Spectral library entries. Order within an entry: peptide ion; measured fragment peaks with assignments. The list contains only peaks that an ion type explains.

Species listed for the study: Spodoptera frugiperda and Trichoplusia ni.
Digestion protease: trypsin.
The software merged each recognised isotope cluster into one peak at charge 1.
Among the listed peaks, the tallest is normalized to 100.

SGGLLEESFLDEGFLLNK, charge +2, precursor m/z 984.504
120.081(52) [immonium F]
129.102(42) [y1-H2O]
130.086(15) [y1-NH3]
143.118(21) [int(GL-CO)]
145.061(9) [b2]
147.113(34) [y1]
171.113(15) [int(GL)]
199.181(11) [int(LL-CO)]
202.082(86) [b3]
207.113(9) [int(SF-CO)]
215.139(12) [int(LE-CO)]
227.176(12) [int(LL)]
228.134(21) [int(LN)]
235.108(8) [int(SF)]
243.133(27) [int(LE)]
244.128(15) [y2-NH3]
259.092(15) [int(EE)]
261.156(74) [y2]
287.171(100) [a4]
297.155(20) [b4-H2O]
315.166(93) [b4]
318.180(15) [int(GFL)]
334.140(8) [int(EGF)]
372.177(11) [int(LEE)]
374.240(44) [y3]
400.256(20) [a5]
410.240(11) [b5-H2O]
428.251(19) [b5]
449.167(9) [int(DEGF)]
487.324(37) [y4]
529.300(11) [a6]
539.281(12) [b6-H2O]
557.294(9) [b6]
634.395(12) [y5]
691.415(36) [y6]
802.441(9) [y7-H2O]
820.455(28) [y7]
935.483(31) [y8]
1048.569(29) [y9]
1282.666(32) [y11]
1411.705(26) [y12]
1540.761(27) [y13]
Estimated probability: 99%

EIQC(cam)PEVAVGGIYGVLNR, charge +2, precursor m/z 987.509
133.043(7) [immonium C(cam)]
136.076(5) [immonium Y]
175.119(17) [y1]
199.107(5) [int(PE-CO)]
215.139(17) [a2]
225.123(15) [b2-H2O]
227.102(20) [int(PE)]
242.150(6) [int(IQ)]
243.134(6) [b2]
258.090(7) [int(C(cam)P)]
261.101(5) [int(QC(cam)-CO)]
289.096(16) [int(QC(cam))]
289.162(5) [y2]
326.171(17) [int(PEV)]
353.182(36) [b3-H2O]
371.192(15) [b3]
387.133(14) [int(C(cam)PE)]
397.208(11) [int(PEVA)]
402.248(11) [y3]
486.200(7) [int(C(cam)PEV)]
513.212(8) [b4-H2O]
531.222(6) [b4]
558.336(11) [y5]
721.400(17) [y6]
891.507(11) [y8]
948.525(66) [y9]
1047.596(35) [y10]
1118.632(63) [y11]
1217.701(21) [y12]
1346.754(4) [y13]
1426.774(4) [y14-NH3]
1443.794(100) [y14]
1603.826(19) [y15]
Estimated probability: 99%

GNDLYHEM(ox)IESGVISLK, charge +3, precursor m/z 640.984
110.072(100) [immonium H]
129.102(57) [y1-H2O]
130.086(34) [y1-NH3]
136.076(38) [immonium Y]
147.113(65) [y1]
155.045(36) [b2-NH3]
172.072(46) [b2]
260.197(23) [y2]
270.071(27) [b3-NH3]
287.097(53) [b3]
347.229(54) [y3]
430.172(12) [int(YHE)]
460.313(28) [y4]
616.406(16) [y6]
703.435(48) [y7]
812.317(13) [b7-NH3]
832.478(22) [y8]
959.352(13) [b8-NH3]
1157.646(11) [y11-CH4SO]
1294.702(16) [y12-CH4SO]
1358.697(17) [y12]
Estimated probability: 98%